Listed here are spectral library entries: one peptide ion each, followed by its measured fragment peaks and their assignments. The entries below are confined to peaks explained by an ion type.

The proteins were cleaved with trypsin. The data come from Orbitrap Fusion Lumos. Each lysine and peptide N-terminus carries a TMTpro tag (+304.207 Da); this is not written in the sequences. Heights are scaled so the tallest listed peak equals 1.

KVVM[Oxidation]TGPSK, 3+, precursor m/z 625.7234
m/z 305.215 (I 0.067) = whole tag,
m/z 369.263 (I 0.093) = b1^2,
m/z 418.797 (I 0.194) = b2^2,
m/z 451.320 (I 0.085) = y1,
m/z 468.331 (I 0.247) = b3^2,
m/z 541.849 (I 0.074) = b4^2,
m/z 604.392 (I 1.000) = p-64^3,
m/z 635.406 (I 0.188) = y3,
m/z 692.428 (I 0.287) = y4,
m/z 793.474 (I 0.180) = y5,
m/z 876.512 (I 0.180) = y6-64,
m/z 975.580 (I 0.090) = y7-64
ID confidence: 99%

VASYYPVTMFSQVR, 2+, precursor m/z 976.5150
m/z 175.118 (I 0.325) = y1,
m/z 305.215 (I 0.382) = whole tag,
m/z 376.287 (I 0.520) = a1,
m/z 404.281 (I 0.959) = b1,
m/z 475.319 (I 0.484) = b2,
m/z 562.350 (I 0.455) = b3,
m/z 697.422 (I 0.307) = a4,
m/z 725.415 (I 0.394) = b4,
m/z 860.484 (I 0.214) = a5,
m/z 888.475 (I 0.680) = b5,
m/z 1064.547 (I 0.853) = y9,
m/z 1227.616 (I 0.499) = y10,
m/z 1390.681 (I 0.226) = y11,
m/z 1477.714 (I 0.426) = y12,
m/z 1548.757 (I 1.000) = y13
ID confidence: 99%